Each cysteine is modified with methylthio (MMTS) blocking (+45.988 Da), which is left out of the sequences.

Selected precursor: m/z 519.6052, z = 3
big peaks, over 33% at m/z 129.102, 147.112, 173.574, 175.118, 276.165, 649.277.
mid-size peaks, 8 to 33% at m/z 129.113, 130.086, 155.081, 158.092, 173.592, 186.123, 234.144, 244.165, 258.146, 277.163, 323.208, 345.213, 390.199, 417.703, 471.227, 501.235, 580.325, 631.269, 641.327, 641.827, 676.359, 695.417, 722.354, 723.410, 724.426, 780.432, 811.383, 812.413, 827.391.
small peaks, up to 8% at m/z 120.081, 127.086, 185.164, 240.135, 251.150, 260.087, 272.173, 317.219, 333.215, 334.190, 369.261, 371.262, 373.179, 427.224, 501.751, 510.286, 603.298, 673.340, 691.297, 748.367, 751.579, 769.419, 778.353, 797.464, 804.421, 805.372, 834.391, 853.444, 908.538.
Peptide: IVRPGAEGKEEDTR
ID confidence: almost certain
Mods: none
Explained intensity: 37%
Backbone bonds with an ion: 7 of 13
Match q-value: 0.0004
Protein: Protein OS-9 (Os9, Q8K2C7)
Protein positions: 600-613
Protein's organism: Mus musculus
Measured neutral mass: 1555.794 Da
Order not fixed by the main ion series: V2-R3, P4-E7, E10-D12
Peak assignments: [(129.113, "imm R"), (158.092, "y(1)-NH3"), (175.118, "y(1)"), (185.164, "a(2)"), (276.165, "y(2)"), (369.261, "b(3)"), (373.179, "y(3)-H2O"), (417.703, "y(7)(2+)"), (510.286, "b(10)-H2O(2+)"), (631.269, "y(5)-H2O"), (641.327, "b(12)(2+)"), (641.827, "b(12)(2+) iso1"), (649.277, "y(5)"), (695.417, "a(7)"), (722.354, "y(13)(2+)"), (723.410, "b(7)"), (780.432, "b(8)"), (834.391, "y(7)"), (908.538, "b(9)")]

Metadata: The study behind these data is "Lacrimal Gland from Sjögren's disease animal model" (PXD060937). The sample is from Mus musculus. Sample details: material: lacrimal gland; strain: NOR/LtJ (NOD-derived); health: Sjögren's disease model (dry eye); time: 38 weeks of age; extract: urea lysate, S-Trap tryptic digest. Digestion was done with trypsin. These are HCD spectra acquired on Orbitrap Fusion ETD.